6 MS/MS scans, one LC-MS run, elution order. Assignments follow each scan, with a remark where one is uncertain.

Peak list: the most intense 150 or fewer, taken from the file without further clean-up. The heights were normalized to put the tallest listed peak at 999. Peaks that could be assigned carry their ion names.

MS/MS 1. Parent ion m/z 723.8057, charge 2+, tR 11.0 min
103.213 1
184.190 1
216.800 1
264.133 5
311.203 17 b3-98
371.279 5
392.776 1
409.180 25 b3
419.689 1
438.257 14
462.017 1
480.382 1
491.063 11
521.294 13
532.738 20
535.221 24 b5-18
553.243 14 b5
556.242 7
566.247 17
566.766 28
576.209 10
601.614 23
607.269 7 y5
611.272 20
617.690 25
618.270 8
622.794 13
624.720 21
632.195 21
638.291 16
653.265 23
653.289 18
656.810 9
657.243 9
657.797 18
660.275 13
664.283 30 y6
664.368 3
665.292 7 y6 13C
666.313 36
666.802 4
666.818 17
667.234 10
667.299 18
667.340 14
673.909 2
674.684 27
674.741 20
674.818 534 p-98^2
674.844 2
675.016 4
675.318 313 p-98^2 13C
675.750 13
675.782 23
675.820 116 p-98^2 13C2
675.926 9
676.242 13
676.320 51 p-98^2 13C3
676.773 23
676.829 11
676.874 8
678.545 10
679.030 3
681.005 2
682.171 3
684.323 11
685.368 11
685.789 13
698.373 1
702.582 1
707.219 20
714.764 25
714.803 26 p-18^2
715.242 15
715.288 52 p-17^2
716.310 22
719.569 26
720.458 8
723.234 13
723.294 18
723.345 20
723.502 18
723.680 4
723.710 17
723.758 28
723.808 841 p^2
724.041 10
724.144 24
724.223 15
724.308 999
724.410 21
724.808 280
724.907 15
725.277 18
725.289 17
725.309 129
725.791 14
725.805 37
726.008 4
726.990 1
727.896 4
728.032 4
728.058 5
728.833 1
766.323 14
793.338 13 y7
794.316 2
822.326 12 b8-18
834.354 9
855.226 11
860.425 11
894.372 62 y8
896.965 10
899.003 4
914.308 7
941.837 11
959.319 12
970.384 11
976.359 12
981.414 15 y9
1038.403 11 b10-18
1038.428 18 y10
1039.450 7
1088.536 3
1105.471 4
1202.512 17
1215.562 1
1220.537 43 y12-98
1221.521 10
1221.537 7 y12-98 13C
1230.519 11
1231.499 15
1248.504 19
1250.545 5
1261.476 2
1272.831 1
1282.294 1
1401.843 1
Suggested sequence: KS[Phospho]LGSTEGESESR (prob. 0.98)
Precursor mass error: -4.6 ppm
Bonds covered: 6 of 12
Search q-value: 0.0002
Protein: Regulator of G-protein signaling 14 (RGS14, O43566)
Observed mass: 1445.597 Da

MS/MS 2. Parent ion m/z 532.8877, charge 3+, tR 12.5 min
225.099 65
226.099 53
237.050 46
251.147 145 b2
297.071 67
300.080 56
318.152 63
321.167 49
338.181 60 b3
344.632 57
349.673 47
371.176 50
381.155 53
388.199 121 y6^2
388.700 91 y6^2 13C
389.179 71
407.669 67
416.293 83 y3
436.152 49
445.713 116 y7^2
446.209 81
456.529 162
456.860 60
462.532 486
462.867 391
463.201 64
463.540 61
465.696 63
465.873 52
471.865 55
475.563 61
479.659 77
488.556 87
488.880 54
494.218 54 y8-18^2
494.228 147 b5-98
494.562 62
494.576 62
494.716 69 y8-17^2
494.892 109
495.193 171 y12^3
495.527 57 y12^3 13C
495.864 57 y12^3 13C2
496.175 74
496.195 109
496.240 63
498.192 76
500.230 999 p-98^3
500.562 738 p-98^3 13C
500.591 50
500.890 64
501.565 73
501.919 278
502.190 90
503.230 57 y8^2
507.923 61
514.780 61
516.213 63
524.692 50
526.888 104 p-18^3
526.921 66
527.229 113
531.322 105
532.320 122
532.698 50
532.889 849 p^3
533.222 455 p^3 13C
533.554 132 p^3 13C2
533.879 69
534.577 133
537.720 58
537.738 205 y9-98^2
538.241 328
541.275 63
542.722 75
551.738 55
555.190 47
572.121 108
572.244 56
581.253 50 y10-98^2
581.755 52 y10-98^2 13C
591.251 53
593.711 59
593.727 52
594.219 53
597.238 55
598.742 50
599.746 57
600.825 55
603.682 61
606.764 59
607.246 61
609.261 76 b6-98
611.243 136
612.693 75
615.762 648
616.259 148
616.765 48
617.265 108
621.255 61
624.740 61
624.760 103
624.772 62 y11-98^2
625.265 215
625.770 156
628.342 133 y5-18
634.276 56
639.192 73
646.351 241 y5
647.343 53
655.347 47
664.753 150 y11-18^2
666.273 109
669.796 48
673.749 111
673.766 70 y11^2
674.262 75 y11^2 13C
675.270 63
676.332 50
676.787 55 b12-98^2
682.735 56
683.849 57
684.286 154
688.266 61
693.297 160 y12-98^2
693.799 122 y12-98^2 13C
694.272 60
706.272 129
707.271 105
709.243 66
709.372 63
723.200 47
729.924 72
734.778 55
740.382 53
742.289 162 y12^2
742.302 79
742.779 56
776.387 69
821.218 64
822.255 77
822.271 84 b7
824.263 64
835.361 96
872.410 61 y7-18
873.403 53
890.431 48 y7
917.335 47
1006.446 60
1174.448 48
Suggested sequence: LHSSS[Phospho]DDEDDRLK (prob. 0.90) / LHSS[Phospho]SDDEDDRLK (prob. 0.10)
Localization is not certain.
Precursor mass error: -3.2 ppm
Bonds covered: 8 of 12
Protein: Serine/threonine-protein phosphatase 6 regulatory subunit 1 (PPP6R1, Q9UPN7)
Observed mass: 1595.641 Da

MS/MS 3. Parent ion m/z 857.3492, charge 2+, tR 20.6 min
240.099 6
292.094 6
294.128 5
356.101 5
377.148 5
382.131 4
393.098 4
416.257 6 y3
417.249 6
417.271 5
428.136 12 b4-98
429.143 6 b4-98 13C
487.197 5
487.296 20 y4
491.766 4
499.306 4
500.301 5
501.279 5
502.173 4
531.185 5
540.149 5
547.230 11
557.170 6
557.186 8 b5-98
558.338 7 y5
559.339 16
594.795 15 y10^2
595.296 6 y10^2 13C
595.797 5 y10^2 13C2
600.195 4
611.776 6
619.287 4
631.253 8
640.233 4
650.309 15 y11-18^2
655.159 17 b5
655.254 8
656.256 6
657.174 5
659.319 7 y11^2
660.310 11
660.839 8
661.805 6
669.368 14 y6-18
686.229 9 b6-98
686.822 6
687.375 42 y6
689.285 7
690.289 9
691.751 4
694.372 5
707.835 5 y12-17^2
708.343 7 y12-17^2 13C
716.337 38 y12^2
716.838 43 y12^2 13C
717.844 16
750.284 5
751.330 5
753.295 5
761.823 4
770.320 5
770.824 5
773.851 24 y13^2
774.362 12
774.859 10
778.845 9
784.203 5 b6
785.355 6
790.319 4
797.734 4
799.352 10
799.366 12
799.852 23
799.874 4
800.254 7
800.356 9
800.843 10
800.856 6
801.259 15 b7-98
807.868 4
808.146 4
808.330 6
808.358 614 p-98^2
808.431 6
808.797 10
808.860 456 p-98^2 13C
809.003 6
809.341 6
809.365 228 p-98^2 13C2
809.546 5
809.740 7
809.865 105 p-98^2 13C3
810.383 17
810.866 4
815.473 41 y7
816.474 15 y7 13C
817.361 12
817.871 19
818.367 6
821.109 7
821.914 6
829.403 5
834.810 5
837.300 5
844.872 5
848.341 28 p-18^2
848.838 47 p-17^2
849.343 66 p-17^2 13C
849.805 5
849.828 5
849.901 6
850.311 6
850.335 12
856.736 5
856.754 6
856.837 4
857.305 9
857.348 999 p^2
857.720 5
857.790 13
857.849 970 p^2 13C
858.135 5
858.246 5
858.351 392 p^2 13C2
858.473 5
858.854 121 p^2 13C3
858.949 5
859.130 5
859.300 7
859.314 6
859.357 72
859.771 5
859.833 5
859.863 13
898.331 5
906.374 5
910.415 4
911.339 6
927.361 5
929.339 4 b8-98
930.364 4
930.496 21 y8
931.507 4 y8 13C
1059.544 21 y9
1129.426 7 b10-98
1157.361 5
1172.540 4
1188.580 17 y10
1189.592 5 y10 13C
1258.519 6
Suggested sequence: S[Phospho]DNEEEDKEAAQLR (prob. 0.99)
Precursor mass error: -3.0 ppm
Bonds covered: 11 of 13
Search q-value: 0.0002
Protein: Elongation factor 1-delta (EEF1D, P29692)
Observed mass: 1712.684 Da

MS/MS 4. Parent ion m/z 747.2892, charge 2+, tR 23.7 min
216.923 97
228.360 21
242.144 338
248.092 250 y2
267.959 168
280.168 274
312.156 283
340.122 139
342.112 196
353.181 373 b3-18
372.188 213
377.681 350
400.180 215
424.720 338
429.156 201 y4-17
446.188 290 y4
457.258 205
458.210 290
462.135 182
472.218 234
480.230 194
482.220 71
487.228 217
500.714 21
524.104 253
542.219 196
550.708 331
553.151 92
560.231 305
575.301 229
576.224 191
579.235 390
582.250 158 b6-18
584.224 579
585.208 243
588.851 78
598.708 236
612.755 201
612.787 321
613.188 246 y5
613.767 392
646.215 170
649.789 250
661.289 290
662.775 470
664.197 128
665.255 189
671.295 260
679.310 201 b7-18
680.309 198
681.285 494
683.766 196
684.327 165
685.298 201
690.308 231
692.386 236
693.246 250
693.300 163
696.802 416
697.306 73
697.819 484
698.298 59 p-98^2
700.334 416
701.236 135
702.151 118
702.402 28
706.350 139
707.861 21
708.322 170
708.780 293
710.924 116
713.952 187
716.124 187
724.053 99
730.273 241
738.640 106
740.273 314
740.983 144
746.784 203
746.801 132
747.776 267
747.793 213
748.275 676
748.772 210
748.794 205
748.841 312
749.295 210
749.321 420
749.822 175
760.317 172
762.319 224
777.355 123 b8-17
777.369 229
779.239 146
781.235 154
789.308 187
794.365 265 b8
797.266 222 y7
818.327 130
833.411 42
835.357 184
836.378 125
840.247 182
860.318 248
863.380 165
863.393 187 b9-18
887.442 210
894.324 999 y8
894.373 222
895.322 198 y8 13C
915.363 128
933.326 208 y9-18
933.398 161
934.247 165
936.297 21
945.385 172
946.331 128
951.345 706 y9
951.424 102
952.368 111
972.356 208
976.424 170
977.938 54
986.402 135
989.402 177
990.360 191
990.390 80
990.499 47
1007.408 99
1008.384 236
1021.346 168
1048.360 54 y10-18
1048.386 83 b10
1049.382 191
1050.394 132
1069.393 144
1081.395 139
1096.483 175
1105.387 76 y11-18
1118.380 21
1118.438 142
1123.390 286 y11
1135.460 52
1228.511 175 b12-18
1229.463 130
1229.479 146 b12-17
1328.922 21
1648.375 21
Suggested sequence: ELQGDGPPSS[Phospho]PTND (prob. 0.95)
Precursor mass error: -5.4 ppm
Bonds covered: 8 of 13
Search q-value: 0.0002
Protein: Chromodomain-helicase-DNA-binding protein 3 (CHD3, Q12873)
Observed mass: 1492.564 Da

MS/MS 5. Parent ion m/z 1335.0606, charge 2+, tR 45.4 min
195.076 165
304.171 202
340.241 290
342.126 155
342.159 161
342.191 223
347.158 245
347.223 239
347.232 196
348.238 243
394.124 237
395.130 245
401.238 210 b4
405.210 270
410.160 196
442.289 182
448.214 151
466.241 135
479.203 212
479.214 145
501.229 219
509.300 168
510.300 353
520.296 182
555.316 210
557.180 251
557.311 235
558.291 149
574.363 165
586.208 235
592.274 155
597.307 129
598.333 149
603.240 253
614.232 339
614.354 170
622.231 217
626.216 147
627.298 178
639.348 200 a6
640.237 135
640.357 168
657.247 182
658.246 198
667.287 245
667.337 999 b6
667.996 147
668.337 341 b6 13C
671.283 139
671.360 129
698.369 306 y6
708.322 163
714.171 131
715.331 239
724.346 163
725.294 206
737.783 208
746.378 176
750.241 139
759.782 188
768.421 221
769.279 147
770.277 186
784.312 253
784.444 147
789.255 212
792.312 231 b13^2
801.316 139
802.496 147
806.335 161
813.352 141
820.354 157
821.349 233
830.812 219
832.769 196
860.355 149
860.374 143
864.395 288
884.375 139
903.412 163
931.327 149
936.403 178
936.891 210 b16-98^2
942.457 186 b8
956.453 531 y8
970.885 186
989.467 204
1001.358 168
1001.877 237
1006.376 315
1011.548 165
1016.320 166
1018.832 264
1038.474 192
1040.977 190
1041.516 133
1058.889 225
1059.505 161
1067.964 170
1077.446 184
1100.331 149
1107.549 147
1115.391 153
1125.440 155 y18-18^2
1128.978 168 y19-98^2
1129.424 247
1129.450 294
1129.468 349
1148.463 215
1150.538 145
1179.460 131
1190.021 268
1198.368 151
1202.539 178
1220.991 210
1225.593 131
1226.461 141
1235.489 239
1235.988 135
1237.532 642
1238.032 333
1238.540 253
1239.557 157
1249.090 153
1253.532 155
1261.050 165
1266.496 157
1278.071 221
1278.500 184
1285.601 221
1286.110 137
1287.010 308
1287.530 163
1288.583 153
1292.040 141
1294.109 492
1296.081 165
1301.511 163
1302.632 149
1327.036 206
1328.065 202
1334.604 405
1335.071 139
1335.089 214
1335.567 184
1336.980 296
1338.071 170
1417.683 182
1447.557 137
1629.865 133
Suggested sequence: SLLSHEFQDET[Phospho]DTEEETLYSSK with an M+1 precursor (prob. 0.35) / SLLSHEFQDETDT[Phospho]EEETLYSSK with an M+1 precursor (prob. 0.20) / S[Phospho]LLSHEFQDETDTEEETLYSSK with an M+1 precursor (prob. 0.05)
Localization is not certain.
Observed mass: 2668.107 Da (M+1 peak)

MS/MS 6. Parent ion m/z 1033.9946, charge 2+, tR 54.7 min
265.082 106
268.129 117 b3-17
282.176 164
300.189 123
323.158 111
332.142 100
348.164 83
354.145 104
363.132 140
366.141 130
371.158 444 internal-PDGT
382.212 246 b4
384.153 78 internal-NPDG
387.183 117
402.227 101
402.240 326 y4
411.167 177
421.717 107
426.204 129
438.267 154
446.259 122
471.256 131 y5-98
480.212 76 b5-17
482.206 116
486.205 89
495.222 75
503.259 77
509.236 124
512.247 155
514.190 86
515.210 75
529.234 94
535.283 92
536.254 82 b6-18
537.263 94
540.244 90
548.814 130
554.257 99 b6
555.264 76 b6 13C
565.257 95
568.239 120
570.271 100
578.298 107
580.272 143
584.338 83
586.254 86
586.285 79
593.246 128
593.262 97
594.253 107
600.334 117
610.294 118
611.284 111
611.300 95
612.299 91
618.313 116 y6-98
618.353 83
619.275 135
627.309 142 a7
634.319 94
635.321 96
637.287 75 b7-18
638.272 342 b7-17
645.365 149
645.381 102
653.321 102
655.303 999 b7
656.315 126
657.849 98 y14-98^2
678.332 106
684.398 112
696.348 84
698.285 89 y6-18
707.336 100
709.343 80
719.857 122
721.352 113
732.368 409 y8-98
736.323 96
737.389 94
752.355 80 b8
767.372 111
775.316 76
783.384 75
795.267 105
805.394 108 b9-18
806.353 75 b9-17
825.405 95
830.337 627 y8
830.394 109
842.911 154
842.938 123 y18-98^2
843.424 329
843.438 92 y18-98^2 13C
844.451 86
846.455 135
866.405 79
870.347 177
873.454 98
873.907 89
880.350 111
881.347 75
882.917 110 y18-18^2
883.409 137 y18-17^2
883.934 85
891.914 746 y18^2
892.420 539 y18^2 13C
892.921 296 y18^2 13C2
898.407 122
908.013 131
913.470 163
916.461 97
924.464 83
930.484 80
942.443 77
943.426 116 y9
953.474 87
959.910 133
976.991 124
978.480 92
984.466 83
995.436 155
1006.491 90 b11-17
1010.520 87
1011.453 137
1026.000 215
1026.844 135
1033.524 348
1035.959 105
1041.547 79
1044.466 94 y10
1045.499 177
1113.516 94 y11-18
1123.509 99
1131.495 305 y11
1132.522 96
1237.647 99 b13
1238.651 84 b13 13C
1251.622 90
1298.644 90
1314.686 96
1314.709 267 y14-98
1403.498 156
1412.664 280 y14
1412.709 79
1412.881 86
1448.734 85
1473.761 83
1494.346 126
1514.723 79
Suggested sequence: GLNPDGTPALSTLGGFS[Phospho]PASK (prob. 0.50) / GLNPDGTPALSTLGGFSPAS[Phospho]K (prob. 0.50)
Localization is not certain.
Protein: Cyclin-L1 (CCNL1, Q9UK58)
Observed mass: 2065.975 Da

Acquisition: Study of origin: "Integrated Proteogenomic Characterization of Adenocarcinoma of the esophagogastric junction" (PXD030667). This one is from Homo sapiens. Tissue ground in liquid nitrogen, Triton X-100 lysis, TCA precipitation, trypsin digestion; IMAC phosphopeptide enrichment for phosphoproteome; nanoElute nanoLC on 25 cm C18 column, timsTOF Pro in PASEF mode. The enzyme used for digestion was trypsin.